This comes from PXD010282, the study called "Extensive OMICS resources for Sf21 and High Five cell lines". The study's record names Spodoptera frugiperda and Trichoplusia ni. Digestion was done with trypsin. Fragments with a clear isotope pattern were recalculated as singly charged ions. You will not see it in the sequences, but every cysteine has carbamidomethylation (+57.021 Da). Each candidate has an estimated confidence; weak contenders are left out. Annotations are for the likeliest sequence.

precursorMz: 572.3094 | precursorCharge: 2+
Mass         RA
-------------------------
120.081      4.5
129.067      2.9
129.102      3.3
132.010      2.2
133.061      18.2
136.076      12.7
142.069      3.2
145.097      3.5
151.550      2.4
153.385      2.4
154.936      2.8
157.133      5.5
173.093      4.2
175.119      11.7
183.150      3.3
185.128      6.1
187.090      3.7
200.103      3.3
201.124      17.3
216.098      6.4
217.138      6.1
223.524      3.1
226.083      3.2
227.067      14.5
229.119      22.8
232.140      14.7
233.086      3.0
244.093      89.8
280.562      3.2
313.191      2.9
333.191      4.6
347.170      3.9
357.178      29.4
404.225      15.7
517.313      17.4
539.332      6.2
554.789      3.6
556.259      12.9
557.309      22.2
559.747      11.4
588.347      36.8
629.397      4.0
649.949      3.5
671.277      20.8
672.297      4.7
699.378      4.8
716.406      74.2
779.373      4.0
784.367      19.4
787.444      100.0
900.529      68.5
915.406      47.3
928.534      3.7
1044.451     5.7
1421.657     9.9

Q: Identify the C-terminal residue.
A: R = arginine.

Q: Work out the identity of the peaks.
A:
ion	m/z
int(LA-CO)	157.133
y1	175.119
int(LA)	185.128
int(AQ)	200.103
a2	216.098
b2-H2O	226.083
b2-NH3	227.067
b2	244.093
y3	333.191
b3	357.178
y4	404.225
y5	517.313
y6	588.347
y7-NH3	699.378
y7	716.406
y8	787.444
y9	900.529

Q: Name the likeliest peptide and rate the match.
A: DQLAQALASAR
Confidence: almost certain

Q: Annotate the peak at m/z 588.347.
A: m/z 588.347: y6, the last 6 residues (ALASAR), charge 1+.

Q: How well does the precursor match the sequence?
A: The calculated m/z comes out at 572.3095, for an error of -0.1 ppm.

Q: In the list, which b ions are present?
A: b2 and b3.